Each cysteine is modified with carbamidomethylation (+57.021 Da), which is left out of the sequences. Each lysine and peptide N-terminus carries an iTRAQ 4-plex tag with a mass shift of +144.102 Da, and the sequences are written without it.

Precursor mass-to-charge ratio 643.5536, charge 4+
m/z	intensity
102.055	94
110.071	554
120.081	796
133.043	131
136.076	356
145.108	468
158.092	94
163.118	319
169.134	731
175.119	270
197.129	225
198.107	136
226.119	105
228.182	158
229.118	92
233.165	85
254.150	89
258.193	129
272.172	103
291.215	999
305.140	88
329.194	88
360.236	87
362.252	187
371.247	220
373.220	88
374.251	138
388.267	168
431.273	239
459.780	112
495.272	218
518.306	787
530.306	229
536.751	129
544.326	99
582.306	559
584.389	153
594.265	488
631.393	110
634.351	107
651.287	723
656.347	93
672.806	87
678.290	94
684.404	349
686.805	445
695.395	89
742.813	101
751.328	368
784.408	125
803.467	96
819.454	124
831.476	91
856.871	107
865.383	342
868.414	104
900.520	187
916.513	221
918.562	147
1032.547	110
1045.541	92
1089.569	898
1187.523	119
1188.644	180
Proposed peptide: RPEEQCQDNAELDFISGM(ox)K (near certain)
Calculated monoisotopic mass: 2570.1985 Da
Explained intensity: 50%
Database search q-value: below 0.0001
Protein: A-kinase anchor protein 4 (Akap4, Q60662)
Organism: Mus musculus
Observed mass: 2570.185 Da
Order not shown by the fragments: R1-E4, C6-Q7, L12-D13, G17-M18
Annotated peaks: E immonium 102.055, F immonium 120.081, C(cam) immonium 133.043, cleaved tag 145.108, y_1 291.215, y_2-CH4SO 374.251, y_3-CH4SO 431.273, y_3 495.272, y_4-CH4SO 518.306, b_7++ 536.751, y_4 582.306, b_8++ 594.265, y_5-CH4SO 631.393, b_9++ 651.287, b_4 656.347, b_10-NH3++ 678.290, b_10++ 686.805, y_5 695.395, b_11-NH3++ 742.813, b_11++ 751.328, b_5 784.408, b_13-NH3++ 856.871, b_13++ 865.383, b_8 1187.523

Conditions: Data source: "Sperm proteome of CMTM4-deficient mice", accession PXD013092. The origin of the sample is Mus musculus. Sample details: material: sperm; itraq mix: Cmtm4 knockout and wild type. Digestion enzyme: trypsin. Spectrometer: Q Exactive.